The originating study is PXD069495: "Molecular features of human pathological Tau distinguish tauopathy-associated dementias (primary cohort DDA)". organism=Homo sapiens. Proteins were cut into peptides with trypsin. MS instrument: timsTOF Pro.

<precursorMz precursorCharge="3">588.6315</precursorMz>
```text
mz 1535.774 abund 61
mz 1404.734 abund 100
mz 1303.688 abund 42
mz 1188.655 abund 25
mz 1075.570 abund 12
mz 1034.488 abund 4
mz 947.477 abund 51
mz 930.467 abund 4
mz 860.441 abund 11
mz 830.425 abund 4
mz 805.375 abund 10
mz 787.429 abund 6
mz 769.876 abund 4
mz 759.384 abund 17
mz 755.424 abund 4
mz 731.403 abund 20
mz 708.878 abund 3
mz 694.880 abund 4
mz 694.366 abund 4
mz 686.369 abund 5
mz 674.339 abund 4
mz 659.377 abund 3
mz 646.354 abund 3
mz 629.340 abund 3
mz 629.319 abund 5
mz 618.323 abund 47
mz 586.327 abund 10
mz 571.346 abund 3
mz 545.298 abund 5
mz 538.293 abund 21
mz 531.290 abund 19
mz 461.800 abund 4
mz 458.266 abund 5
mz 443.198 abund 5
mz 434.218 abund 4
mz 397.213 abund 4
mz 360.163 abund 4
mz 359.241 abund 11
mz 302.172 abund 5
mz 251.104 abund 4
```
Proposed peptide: DLMTDLKSEISGDLAR
How sure: 99%
Other contenders: none found
Mods: none; Precursor error: -2.5 ppm; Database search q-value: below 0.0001; Taxon: Homo sapiens; Measured neutral mass: 1762.873 Da
Fragment annotation: 359.241 y3 | 531.290 y5 | 618.323 y6 | 731.403 y7 | 860.441 y8 | 947.477 y9 | 1075.570 y10 | 538.293 y10^2 | 1188.655 y11 | 1303.688 y12 | 1404.734 y13 | 1535.774 y14 | 360.163 b3 | 930.467 y9-NH3 | 586.327 y11-NH3^2 | 694.366 y13-NH3^2 | 759.384 y14-H2O^2 | 443.198 b4-H2O